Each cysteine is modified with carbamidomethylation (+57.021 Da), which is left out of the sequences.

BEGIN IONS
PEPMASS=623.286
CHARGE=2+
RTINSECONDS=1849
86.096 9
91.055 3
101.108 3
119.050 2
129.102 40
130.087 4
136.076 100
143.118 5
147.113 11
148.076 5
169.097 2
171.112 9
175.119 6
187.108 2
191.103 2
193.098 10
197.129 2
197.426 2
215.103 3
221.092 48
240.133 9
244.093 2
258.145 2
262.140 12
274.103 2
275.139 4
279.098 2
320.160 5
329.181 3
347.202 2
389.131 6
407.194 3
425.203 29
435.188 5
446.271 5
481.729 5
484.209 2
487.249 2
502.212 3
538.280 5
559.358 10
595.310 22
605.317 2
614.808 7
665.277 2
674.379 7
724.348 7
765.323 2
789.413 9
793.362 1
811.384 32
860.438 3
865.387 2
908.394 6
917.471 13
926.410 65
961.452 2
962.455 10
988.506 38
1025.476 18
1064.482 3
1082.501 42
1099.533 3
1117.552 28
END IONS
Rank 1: YGVDSEGIYDK
Estimated probability: 99%
PTMs: none; Formula: C55H80N12O21; Calculated mass: 1244.5561 Da; Intensity explained: 72%; Cleavages seen: 10 of 10; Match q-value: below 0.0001; From protein: Uncharacterized protein (SMACR_06298, A0A8S9A2Y9); Position in protein: 982-992; Species: Sordaria macrospora; Observed mass: 1244.557 Da; Order not fixed by the main ion series: none
Ion assignments:
  147.113 y1
  262.140 y2
  425.203 y3
  538.280 y4
  595.310 y5
  724.348 y6
  811.384 y7
  926.410 y8
  1025.476 y9
  1082.501 y10
  221.092 b2
  320.160 b3
  435.188 b4
  129.102 y1-H2O
  130.087 y1-NH3
  407.194 y3-H2O
  908.394 y8-H2O
  1064.482 y10-H2O
  193.098 a2
  143.118 internal GI-CO
  171.112 internal GI
  187.108 internal VD-CO
  215.103 internal VD
  274.103 internal SEG
  279.098 internal YD
  389.131 internal DSEG
  86.096 L/I immonium
  101.108 K immonium
  136.076 Y immonium

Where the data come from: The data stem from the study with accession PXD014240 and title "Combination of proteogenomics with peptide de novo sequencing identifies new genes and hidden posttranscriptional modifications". Material from Sordaria macrospora was analysed. Recorded for this sample: strain: R19027 (wild type); genotype: wild type; genome: PRJNA391581; material: mycelium; time: 7 days; medium: BMM liquid medium; method: trypsin digestion, pH 8. Proteolysis: trypsin.